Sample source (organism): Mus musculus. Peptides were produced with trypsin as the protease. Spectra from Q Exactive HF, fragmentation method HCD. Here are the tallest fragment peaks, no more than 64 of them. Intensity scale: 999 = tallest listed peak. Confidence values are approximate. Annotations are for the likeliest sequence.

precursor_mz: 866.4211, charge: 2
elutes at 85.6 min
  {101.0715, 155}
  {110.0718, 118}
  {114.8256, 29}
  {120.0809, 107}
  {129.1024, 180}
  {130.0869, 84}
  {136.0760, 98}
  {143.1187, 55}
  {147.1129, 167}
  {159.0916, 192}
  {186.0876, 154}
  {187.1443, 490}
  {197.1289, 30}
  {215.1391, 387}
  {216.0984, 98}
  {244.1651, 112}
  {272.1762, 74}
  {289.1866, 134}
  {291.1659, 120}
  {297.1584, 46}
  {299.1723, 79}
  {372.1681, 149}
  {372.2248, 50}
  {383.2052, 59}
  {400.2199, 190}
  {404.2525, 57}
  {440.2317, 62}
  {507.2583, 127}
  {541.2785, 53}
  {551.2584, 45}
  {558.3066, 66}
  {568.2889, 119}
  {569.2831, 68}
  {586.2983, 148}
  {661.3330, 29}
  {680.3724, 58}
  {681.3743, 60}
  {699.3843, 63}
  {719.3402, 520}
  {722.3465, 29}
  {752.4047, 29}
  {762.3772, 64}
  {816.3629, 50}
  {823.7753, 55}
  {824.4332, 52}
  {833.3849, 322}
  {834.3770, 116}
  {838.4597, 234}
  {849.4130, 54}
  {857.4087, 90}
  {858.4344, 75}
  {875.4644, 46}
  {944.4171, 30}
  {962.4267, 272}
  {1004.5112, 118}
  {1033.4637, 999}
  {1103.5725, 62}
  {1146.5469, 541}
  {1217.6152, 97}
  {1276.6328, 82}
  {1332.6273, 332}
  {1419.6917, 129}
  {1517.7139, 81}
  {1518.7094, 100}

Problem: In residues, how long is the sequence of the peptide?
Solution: 16 amino acid residues.

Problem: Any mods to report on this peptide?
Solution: None.

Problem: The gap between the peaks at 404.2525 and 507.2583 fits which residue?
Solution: The interval measures 103.0058 and matches cysteine (C), residue mass 103.0092.

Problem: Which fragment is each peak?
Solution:
y1 +K: 147.1129
y3 +GS: 291.1659
y4 +L: 404.2525
y5 +C: 507.2583
y7 +PD: 719.3402
y8 +N: 833.3849
y9 +E: 962.4267
y10 +A: 1033.4637
y11 +I: 1146.5469
y12 +W: 1332.6273
y14 +GQ: 1517.7139
b2 +TL: 215.1391
b4 +GQ: 400.2199
b5 +W: 586.2983
b6 +I: 699.3843
y1-H2O: 129.1024
y1-NH3: 130.0869
y8-NH3: 816.3629
y9-H2O: 944.4171
b2-H2O: 197.1289
b5-H2O: 568.2889
b6-H2O: 681.3743
b7-H2O: 752.4047
a2: 187.1443
a3: 244.1651
a4: 372.2248
a5: 558.3066
int. GQ: 186.0876
int. LGQ: 299.1723
int. GQW: 372.1681
Imm-Q: 101.0715
Imm-W: 159.0916
y14 isotope: 1518.7094

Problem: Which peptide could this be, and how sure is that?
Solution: TLGQWIAENPDCLGSK
Confidence: 99%
Other contenders: none

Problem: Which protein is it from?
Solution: Mannose-6-phosphate isomerase (Mpi, Q924M7), residues 70 to 85.

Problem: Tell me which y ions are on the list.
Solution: y1, y3, y4, y5, y7, y8, y9, y10, y11, y12 and y14.